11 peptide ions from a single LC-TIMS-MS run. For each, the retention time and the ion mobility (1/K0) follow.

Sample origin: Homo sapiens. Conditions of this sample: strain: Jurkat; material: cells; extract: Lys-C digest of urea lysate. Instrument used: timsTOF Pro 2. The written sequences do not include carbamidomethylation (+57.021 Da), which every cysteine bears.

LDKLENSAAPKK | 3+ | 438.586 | 14.8 min | 0.720
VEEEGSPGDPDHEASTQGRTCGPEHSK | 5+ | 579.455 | 15.6 min | 0.844
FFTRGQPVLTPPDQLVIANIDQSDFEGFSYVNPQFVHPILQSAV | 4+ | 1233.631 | 52.6 min | 1.086
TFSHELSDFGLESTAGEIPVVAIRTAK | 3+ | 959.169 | 40.6 min | 0.976
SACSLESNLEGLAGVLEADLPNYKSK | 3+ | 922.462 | 50.0 min | 1.148
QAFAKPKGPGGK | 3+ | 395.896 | 14.2 min | 0.716
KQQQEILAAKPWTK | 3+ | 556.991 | 24.5 min | 0.865
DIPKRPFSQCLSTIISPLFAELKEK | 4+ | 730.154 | 45.9 min | 1.001
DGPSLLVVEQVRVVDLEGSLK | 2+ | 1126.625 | 44.9 min | 1.270
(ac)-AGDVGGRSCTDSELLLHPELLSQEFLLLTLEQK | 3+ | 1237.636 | 54.9 min | 1.192
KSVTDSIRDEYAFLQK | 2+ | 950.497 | 33.1 min | 1.110